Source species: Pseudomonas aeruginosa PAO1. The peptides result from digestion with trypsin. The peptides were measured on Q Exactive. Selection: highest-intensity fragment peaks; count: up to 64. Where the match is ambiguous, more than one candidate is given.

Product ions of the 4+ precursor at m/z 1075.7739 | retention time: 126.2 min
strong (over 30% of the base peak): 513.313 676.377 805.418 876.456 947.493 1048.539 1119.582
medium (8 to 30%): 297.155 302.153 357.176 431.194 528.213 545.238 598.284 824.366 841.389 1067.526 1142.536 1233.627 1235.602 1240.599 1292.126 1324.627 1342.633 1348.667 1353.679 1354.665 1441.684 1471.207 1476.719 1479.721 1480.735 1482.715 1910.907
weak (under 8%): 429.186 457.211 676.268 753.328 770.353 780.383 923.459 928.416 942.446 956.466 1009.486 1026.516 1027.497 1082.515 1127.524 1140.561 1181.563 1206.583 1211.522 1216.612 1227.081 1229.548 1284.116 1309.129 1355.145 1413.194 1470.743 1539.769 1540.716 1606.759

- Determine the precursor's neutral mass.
  Using (m/z − 1.00728) × 4, the mass is 4299.066 Da.

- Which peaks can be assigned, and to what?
  513.313 (y4), 676.377 (y5), 805.418 (y6), 876.456 (y7), 947.493 (y8), 1048.539 (y9), 1119.582 (y10), 1233.627 (y11), 1476.719 (y13), 1309.129 (y23²⁺), 1479.721 (y26²⁺), 302.153 (b3), 431.194 (b4), 545.238 (b5), 770.353 (b7), 841.389 (b8), 928.416 (b9), 1027.497 (b10), 1229.548 (b12), 1342.633 (b13), 1471.207 (y26-NH3²⁺), 528.213 (b5-NH3), 753.328 (b7-NH3), 824.366 (b8-NH3), 1009.486 (b10-H2O), 1211.522 (b12-H2O), 1324.627 (b13-H2O), 297.155 (int. PQA), 357.176 (int. LEN), 429.186 (int. GWNA), 457.211 (int. PMLD), 598.284 (int. PQASVD)

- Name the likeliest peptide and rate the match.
  GMLENPQASVDSLPMLDAEERGQLLEGWNATAAEYPLQR
Certainty: near certain
Other possibilities: none in contention

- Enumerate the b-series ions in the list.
  b3, b4, b5, b7, b8, b9, b10, b12 and b13.

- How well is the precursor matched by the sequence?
  The expected m/z is 1075.7717, making the error +2.1 ppm.

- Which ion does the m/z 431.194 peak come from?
  m/z 431.194 is assigned as b4, that is, the first 4 residues (GMLE), charge 1+.

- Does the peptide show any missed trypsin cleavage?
  1, after R21.